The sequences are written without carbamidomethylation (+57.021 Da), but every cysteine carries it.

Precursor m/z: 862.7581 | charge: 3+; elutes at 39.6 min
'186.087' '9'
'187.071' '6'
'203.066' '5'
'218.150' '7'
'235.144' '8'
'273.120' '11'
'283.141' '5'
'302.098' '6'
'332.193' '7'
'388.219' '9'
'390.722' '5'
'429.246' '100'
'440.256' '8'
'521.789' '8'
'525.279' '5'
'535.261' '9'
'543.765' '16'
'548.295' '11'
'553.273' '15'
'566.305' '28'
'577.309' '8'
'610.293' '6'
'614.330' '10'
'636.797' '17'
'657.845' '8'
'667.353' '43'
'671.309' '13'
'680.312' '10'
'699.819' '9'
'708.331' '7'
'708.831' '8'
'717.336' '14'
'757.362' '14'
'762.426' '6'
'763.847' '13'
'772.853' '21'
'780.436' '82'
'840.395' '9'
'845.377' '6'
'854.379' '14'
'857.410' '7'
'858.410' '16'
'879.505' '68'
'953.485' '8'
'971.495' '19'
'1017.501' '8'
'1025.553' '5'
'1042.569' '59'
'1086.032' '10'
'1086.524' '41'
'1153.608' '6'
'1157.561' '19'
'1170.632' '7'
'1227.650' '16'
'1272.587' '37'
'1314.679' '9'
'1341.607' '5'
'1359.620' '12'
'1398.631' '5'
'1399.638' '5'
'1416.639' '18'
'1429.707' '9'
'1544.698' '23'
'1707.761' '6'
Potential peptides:
  TGSGIHGFTLDADSGQYVLTHPNAK: very high
Molecular formula: C113H172N32O38
Calculated mass: 2585.2510 Da
Precursor error: +0.6 ppm
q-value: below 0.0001
Protein: fructose-bisphosphatase (PHG027, Q7WXT9)
Taxon: Cupriavidus necator
Neutral mass: 2585.252 Da
Fragment ions: 218.150 is y2+, 332.193 is y3+, 429.246 is y4+, 566.305 is y5+, 667.353 is y6+, 780.436 is y7+, 390.722 is y7++, 879.505 is y8+, 440.256 is y8++, 1042.569 is y9+, 521.789 is y9++, 1170.632 is y10+, 1227.650 is y11+, 614.330 is y11++, 1314.679 is y12+, 657.845 is y12++, 1429.707 is y13+, 1017.501 is y19++, 1086.032 is y20++, 553.273 is b6+, 610.293 is b7+, 757.362 is b8+, 858.410 is b9+, 971.495 is b10+, 1086.524 is b11+, 543.765 is b11++, 1157.561 is b12+, 1272.587 is b13+, 636.797 is b13++, 1359.620 is b14+, 680.312 is b14++, 1416.639 is b15+, 708.831 is b15++, 1544.698 is b16+, 772.853 is b16++, 1707.761 is b17+, 854.379 is b17++, 762.426 is y7-H2O+, 1153.608 is y10-NH3+, 577.309 is y10-NH3++, 535.261 is b6-H2O+, 840.395 is b9-H2O+, 953.485 is b10-H2O+, 1341.607 is b14-H2O+, 671.309 is b14-H2O++, 1398.631 is b15-H2O+, 699.819 is b15-H2O++, 763.847 is b16-H2O++, 845.377 is b17-H2O++, 525.279 is a6+, 186.087 is internal-GQ, 187.071 is internal-DA, 203.066 is internal-DS, 273.120 is internal-SGQ, 283.141 is internal-PNA, 302.098 is internal-DAD, 1399.638 is b15-H2O+ iso1

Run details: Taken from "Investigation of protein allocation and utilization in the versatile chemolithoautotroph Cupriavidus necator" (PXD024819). The analysed material came from Cupriavidus necator H16. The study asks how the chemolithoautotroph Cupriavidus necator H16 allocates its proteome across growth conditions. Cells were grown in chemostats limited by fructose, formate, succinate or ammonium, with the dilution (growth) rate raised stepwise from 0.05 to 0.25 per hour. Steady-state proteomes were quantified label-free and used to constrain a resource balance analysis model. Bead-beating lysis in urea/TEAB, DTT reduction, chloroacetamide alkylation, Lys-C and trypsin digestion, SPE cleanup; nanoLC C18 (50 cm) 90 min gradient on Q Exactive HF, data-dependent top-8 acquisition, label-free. The sample: strain: H16 (DSM 428); genome: GCA_000009285.2; material: whole cells; setting: chemostat steady state; medium: minimal medium, ammonium limitation (fructose carbon source); dilution rate: 0.25 per hour. Proteolysis: trypsin. Peptides were fragmented with HCD and the spectra were recorded on Q Exactive HF.